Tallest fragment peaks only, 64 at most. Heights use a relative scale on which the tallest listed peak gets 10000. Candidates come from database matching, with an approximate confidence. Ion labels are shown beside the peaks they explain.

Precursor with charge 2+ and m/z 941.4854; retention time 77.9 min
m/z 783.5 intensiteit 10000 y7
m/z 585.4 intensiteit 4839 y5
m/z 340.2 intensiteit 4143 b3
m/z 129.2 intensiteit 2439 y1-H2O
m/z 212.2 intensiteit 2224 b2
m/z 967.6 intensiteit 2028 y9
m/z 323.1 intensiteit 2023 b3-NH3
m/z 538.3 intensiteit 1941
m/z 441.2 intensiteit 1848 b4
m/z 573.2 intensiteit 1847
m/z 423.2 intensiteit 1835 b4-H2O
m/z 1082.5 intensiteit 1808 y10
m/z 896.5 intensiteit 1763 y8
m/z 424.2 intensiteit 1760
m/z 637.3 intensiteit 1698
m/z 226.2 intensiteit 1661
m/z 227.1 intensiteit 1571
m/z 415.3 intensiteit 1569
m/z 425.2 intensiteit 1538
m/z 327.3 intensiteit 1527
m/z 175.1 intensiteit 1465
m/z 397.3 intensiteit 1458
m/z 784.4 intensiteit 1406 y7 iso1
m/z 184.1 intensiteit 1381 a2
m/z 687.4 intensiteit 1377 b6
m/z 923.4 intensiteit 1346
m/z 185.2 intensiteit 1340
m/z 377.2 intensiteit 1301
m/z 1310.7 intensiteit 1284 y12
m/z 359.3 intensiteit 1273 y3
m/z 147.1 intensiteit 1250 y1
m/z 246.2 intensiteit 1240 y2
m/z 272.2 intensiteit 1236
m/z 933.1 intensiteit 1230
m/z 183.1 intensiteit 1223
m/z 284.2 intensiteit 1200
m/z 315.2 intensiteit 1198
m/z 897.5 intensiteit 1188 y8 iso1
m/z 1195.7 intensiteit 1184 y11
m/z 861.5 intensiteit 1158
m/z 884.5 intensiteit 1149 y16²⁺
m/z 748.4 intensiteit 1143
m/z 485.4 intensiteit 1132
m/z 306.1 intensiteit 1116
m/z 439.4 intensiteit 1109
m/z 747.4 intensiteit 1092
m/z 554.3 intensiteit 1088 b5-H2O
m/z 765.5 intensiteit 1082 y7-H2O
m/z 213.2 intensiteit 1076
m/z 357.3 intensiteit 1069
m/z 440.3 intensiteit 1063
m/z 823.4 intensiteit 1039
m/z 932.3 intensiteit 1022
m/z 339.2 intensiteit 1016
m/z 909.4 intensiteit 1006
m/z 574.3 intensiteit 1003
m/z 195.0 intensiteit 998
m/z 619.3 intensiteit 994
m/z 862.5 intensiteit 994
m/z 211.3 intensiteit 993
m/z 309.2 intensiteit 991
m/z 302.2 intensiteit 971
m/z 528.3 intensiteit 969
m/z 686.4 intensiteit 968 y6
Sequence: NPQTMDLDALPTPELVK
Estimated probability: 99%
PTMs: none
Elemental formula: C82H136N20O28S
Backbone bonds with an ion: 15 of 16
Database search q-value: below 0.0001
Neutral mass: 1880.956 Da

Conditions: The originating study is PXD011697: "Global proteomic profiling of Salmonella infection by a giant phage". Sample source (organism): Salmonella phage SPN3US. Sample conditions: material: cells; medium: M9CA medium with glucose. Proteins were digested with trypsin. The mass spectrometer used for acquisition was Orbitrap Fusion Lumos. Expect fragment mass errors of up to 0.5 m/z.